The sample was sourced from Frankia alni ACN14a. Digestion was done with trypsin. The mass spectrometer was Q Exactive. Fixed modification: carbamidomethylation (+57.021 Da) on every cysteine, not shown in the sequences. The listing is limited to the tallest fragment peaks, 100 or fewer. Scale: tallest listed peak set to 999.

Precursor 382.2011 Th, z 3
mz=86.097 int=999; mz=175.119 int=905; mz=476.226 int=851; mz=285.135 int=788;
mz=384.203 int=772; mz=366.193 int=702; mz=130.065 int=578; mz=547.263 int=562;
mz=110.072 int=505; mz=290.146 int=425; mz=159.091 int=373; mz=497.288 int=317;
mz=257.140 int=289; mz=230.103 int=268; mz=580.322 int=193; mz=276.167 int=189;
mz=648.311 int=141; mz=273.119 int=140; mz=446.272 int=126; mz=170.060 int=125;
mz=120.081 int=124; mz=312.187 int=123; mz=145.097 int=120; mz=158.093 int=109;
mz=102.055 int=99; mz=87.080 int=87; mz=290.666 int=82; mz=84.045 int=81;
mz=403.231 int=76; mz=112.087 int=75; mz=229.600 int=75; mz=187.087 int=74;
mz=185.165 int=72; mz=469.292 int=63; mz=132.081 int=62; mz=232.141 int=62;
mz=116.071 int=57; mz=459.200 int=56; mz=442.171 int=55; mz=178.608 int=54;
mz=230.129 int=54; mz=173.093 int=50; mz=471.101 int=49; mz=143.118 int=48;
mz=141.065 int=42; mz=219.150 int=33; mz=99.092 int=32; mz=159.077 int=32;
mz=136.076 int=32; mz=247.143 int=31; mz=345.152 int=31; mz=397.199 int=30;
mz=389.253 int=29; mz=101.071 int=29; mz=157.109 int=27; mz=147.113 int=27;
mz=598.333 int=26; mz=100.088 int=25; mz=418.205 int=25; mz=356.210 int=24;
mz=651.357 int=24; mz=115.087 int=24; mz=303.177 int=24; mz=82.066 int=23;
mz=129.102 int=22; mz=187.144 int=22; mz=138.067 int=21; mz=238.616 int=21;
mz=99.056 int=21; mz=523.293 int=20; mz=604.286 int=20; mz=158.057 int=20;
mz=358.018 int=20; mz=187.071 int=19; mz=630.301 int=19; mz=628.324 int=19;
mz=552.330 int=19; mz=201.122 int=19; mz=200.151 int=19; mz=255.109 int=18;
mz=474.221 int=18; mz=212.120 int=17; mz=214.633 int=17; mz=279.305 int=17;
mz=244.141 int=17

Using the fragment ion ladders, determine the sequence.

The precursor at m/z 382.2011, charge 3+, has a neutral mass of 1143.581 Da.

y series, reading in from the C-terminus, initial value water plus a proton (19.018):
y1 175.119: +156.101 = R
y2 290.146: +115.027 = D
y3 476.226: +186.080 = W
y4 547.263: +71.037 = A
y5 648.311: +101.048 = T
From the last y ion to the whole peptide (MH+): 496.28 = a gap that this step does not resolve

b ions: N-terminus first, starting mass one proton (1.007):
b2 285.135: +284.128 = a gap that could be F + H
b3 384.203: +99.068 = V
b4 497.288: +113.085 = L/I
b5 598.333: +101.045 = T

These steps get as far as [284.128]VLTAWDR, leaving the gaps open. L = Leu or Ile.

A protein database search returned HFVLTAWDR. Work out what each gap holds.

HF accounts for the 284.128 gap (calc. 284.127).
Whole peptide: calculated 1143.583 Da, measured 1143.581.

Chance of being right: 0.99
Ion assignments: 86.097 L/I immonium; 110.072 H immonium; 112.087 R-NH3 immonium; 120.081 F immonium; 145.097 TA-CO internal; 157.109 y(1)-H2O; 158.093 y(1)-NH3; 159.091 W immonium; 173.093 TA internal; 175.119 y(1); 219.150 FV-CO internal; 230.103 y(3)-NH3++; 238.616 y(3)++; 247.143 FV internal; 257.140 a(2); 273.119 y(2)-NH3; 285.135 b(2); 290.146 y(2); 290.666 b(5)-H2O++; 356.210 a(3); 366.193 b(3)-H2O; 384.203 b(3); 459.200 y(3)-NH3; 469.292 a(4); 476.226 y(3); 497.288 b(4); 547.263 y(4); 580.322 b(5)-H2O; 598.333 b(5); 630.301 y(5)-H2O; 648.311 y(5); 651.357 b(6)-H2O